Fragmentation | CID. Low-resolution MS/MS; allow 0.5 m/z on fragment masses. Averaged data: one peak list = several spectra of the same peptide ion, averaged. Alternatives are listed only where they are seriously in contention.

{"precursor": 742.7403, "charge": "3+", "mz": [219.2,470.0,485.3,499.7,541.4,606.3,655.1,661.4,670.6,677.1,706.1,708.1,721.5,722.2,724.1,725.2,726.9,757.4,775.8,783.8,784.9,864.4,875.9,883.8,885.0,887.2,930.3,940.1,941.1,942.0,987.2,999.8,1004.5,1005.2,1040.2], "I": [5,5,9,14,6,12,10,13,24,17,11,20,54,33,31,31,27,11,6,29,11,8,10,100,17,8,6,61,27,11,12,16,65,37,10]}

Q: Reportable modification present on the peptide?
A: Yes, the peptide bears oxidation on M1.

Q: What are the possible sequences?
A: M[Oxidation]AELSILLQNVLQHLFNAR
Confidence: 99%
Could also be: none

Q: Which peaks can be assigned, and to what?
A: 757.4 is y6, 670.6 is y11 2+, 726.9 is y12 2+ +L, 485.3 is y12 3+, 783.8 is y13 2+ +L, 883.8 is y15 2+ +SI, 940.1 is y16 2+ +L, 1004.5 is y17 2+ +E, 1040.2 is y18 2+ +A, 219.2 is b2 +M[Oxidation]A, 661.4 is b6